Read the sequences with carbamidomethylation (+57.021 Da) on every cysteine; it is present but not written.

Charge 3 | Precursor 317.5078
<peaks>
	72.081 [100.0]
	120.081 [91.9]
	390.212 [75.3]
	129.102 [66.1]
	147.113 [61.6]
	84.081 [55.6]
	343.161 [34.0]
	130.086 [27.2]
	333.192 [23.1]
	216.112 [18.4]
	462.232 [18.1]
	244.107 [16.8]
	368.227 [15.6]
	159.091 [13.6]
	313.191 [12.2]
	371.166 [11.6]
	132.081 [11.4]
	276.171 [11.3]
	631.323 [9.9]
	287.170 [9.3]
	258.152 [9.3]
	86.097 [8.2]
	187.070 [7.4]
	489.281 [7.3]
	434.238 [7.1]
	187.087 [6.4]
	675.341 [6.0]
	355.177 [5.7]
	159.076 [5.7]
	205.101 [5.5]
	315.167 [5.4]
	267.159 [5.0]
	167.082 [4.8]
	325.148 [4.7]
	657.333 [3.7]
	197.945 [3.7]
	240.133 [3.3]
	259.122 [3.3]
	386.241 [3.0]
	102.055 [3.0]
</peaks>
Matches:
1) FKGEVGWK (confidence 0.99)
Molecular formula: C46H67N11O11 | Error: -0.6 ppm | Bonds covered: 5 of 7 | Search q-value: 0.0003 | Protein: Uncharacterized protein (SMACR_08401, A0A8S8ZA57) | Location: 813-820 | Observed mass: 949.502 Da | Stretches of unproven order: F1-K2, G6-W7
Peaks accounted for:
| m/z | ion |
|---|---|
| 147.113 | y1+ |
| 390.212 | y3+ |
| 489.281 | y4+ |
| 675.341 | y6+ |
| 276.171 | b2+ |
| 333.192 | b3+ |
| 462.232 | b4+ |
| 129.102 | y1-H2O+ |
| 130.086 | y1-NH3+ |
| 657.333 | y6-H2O+ |
| 434.238 | a4+ |
| 159.076 | int(GE-CO) |
| 187.070 | int(GE) |
| 216.112 | int(GW-CO) |
| 244.107 | int(GW) |
| 315.167 | int(KGE) |
| 343.161 | int(GEVG) |
| 72.081 | immonium V |
| 84.081 | immonium K-NH3 |
| 102.055 | immonium E |
| 120.081 | immonium F |
| 159.091 | immonium W |

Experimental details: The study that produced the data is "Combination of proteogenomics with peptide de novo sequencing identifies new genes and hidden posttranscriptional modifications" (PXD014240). The sample comes from Sordaria macrospora. Recorded for this sample: strain: R19027 (wild type); genotype: wild type; genome: PRJNA391581; material: mycelium; time: 7 days; medium: BMM liquid medium; method: trypsin digestion, pH 8. The proteins were cleaved with trypsin.